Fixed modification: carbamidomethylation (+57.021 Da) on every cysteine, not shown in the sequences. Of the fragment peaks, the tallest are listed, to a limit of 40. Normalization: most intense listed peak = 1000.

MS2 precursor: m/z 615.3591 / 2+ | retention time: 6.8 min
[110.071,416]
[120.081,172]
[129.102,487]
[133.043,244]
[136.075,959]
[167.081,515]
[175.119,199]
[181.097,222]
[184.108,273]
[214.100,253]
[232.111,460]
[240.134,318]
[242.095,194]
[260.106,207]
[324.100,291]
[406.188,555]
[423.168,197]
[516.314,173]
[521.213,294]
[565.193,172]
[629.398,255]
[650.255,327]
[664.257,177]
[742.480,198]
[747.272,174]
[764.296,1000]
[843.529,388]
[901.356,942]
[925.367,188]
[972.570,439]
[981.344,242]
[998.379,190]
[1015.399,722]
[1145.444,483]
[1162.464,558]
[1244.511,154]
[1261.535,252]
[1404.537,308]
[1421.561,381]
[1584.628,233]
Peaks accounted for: y(1)-H2O+ (129.102), b(2)-H2O+ (240.134), y(4)+ (516.314), y(5)+ (629.398), y(6)+ (742.480), y(7)+ (843.529), y(8)+ (972.570)
Hits:
1. EKETLIQQLK (90%)
PTMs: none | Explained intensity: 16% | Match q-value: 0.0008

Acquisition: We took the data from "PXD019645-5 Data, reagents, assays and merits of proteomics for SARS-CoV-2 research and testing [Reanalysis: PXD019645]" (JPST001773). The peptides come from proteins digested with trypsin. Mass spectrometer: Orbitrap Fusion Lumos.